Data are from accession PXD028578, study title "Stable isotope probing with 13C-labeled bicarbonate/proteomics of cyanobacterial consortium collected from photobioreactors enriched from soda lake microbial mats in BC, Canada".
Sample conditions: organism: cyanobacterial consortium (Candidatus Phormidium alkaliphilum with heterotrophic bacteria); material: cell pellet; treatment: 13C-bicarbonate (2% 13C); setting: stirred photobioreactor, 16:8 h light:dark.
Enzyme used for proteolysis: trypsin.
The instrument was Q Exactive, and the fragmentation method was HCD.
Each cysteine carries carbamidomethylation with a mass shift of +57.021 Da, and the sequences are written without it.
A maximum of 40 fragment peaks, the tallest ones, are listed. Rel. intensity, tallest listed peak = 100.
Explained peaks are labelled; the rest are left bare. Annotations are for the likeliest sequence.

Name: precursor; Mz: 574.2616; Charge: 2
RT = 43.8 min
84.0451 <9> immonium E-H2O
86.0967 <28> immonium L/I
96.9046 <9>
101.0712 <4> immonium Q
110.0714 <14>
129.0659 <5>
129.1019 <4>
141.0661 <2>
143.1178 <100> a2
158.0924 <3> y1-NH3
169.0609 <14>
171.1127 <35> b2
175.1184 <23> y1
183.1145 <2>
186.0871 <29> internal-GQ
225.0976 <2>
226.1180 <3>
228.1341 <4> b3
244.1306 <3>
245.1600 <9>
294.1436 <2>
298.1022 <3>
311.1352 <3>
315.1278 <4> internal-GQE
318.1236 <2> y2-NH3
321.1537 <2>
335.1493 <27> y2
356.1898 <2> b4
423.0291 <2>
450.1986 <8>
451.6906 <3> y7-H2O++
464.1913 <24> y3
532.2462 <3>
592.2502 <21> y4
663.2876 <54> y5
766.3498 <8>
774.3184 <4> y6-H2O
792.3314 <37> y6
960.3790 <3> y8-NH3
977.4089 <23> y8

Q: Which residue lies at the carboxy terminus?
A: Arginine [R].

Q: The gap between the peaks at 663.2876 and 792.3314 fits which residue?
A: The gap equals 129.0438 and corresponds to glutamate (E), which has a residue mass of 129.0426.

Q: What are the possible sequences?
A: GLGQEAQECR
Reliability: 0.99
Alternative assignments: none found

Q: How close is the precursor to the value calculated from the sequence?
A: Expected m/z 574.2617; deviation -0.1 ppm.

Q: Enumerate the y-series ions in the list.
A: y1, y2, y3, y4, y5, y6 and y8.

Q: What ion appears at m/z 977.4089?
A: mz=977.4089; ion=y8; description=the last 8 residues (GQEAQECR), charge 1+